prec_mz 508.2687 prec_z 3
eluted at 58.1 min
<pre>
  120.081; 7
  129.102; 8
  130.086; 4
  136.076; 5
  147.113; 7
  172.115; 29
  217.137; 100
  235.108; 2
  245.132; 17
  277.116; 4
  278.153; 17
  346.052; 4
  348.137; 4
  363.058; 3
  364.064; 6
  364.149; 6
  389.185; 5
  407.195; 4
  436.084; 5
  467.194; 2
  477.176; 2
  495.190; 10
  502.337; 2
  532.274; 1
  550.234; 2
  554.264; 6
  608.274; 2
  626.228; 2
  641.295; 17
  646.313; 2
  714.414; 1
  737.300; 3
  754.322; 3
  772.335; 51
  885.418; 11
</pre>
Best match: KFLIPDYNDEIR, probability 90%
Theoretical neutral mass: 1521.7827 Da | Neutral mass: 1521.784 Da | Stretches of unproven order: K1-I4, P5-D6, D9-R12
Interpreted peaks:
ion	m/z
imm(F)	120.081
imm(Y)	136.076
b_4+	502.337
y_4+	532.274
y_5+	646.313
b_6+	714.414
Apparently also in the isolation window: MIMSFEMK, charge 2, m/z 508.73; its peaks: y_1+ 147.113, b_2+ 245.132, y_2+ 278.153, y_3+ 407.195, y_4+ 554.264, y_5+ 641.295, y_6+ 772.335, y_7+ 885.418

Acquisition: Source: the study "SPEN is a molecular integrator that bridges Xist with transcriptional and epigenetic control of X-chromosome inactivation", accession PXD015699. The origin of the sample is Mus musculus. The peptides result from digestion with trypsin. Acquisition details: instrument Q Exactive HF-X, fragmentation HCD.